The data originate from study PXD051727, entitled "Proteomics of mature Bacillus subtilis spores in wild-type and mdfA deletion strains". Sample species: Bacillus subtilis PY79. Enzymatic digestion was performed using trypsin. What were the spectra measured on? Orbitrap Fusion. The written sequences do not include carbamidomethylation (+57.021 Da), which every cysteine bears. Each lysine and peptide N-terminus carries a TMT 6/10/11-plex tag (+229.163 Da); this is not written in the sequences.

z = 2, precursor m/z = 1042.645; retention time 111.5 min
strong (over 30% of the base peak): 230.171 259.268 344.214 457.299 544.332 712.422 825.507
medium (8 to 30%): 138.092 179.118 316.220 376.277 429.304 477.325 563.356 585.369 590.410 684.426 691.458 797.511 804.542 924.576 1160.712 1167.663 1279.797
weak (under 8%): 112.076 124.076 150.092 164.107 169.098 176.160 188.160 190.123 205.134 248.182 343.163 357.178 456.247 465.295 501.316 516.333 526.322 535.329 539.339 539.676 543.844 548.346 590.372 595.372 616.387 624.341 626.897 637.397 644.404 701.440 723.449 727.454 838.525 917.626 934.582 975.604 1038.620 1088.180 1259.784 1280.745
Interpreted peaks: y1 at 376.277 | y2 at 477.325 | y3 at 590.410 | y4 at 691.458 | y5 at 804.542 | y6 at 917.626 | y8 at 1160.712 | y9 at 1259.784 | b1 at 344.214 | b2 at 457.299 | b3 at 544.332 | b5 at 712.422 | b6 at 825.507 | b7 at 924.576 | b8 at 1038.620 | b9 at 1167.663 | b10 at 1280.745 | b3-18 at 526.322 | a1 at 316.220 | a2 at 429.304 | a3 at 516.333 | a5 at 684.426 | a6 at 797.511 | PA internal at 169.098 | VNE internal at 343.163 | NEL internal at 357.178 | IVNE internal at 456.247 | PAIVNE internal at 624.341 | cleaved tag at 230.171
Possible peptides: {"NISPAIVNELITLTK": "confident, 99%"}
Molecular formula: C89[13C]8H168N20[15N]2O27
Theoretical neutral mass: 2083.2658 Da
Matched intensity: 62%
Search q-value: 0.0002
Source protein: Arginine transport system permease protein ArtQ (artQ, P54536)
Residues: 145-159
Taxon: Bacillus subtilis
Precursor neutral mass: 2083.275 Da
Order not shown by the fragments: P4-A5